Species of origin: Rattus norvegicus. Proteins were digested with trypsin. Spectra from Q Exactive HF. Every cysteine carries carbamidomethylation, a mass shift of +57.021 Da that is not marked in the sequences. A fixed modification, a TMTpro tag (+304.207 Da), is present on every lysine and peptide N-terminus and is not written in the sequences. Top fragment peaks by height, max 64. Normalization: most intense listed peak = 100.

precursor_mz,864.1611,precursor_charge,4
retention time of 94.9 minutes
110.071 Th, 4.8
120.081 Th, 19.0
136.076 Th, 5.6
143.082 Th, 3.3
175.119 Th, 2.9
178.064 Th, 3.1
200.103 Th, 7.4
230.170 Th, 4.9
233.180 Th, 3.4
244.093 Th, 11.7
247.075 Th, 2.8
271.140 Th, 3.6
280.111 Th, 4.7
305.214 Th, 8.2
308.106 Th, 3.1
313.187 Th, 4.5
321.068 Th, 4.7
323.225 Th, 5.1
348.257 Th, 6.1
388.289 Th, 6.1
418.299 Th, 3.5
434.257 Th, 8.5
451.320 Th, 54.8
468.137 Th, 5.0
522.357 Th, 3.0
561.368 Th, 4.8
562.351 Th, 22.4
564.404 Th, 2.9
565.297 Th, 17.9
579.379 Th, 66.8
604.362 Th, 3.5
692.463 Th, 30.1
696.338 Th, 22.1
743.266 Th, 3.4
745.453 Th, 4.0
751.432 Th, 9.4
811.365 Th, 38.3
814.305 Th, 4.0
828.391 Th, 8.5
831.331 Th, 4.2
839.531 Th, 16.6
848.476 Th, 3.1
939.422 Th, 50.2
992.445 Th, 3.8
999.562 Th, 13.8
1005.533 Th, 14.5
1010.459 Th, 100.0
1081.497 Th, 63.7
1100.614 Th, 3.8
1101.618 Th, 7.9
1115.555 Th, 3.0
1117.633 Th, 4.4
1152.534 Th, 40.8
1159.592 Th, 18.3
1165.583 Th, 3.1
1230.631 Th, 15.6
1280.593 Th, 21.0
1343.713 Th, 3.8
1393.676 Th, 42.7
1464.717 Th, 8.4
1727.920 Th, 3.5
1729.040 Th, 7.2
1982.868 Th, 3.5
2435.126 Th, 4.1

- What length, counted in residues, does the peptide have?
  Residues: 24.

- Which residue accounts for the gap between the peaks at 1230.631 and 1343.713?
  The observed gap, 113.082, agrees with the residue mass of leucine or isoleucine (L/I), 113.084.

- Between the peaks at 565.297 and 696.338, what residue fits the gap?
  Spacing 131.041 -> methionine (M), residue mass 131.040.

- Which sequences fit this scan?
  EMMDQAAAQLAQDNCELACCFIQK
Estimated probability: 99%
Next best: none in contention

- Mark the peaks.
  451.320 (y1), 579.379 (y2), 692.463 (y3), 839.531 (y4), 999.562 (y5), 1159.592 (y6), 1230.631 (y7), 1343.713 (y8), 434.257 (b1), 565.297 (b2), 696.338 (b3), 811.365 (b4), 939.422 (b5), 1010.459 (b6), 1081.497 (b7), 1152.534 (b8), 1280.593 (b9), 1393.676 (b10), 1464.717 (b11), 561.368 (y2-H2O), 562.351 (y2-NH3), 992.445 (b6-H2O), 143.082 (AA internal), 200.103 (QA internal), 244.093 (DQ internal), 247.075 (MD internal), 271.140 (QAA internal), 280.111 (CF-CO internal), 308.106 (CF internal), 313.187 (AQL internal), 321.068 (CC internal), 468.137 (CCF internal), 120.081 (imm(F)), 305.214 (whole tag)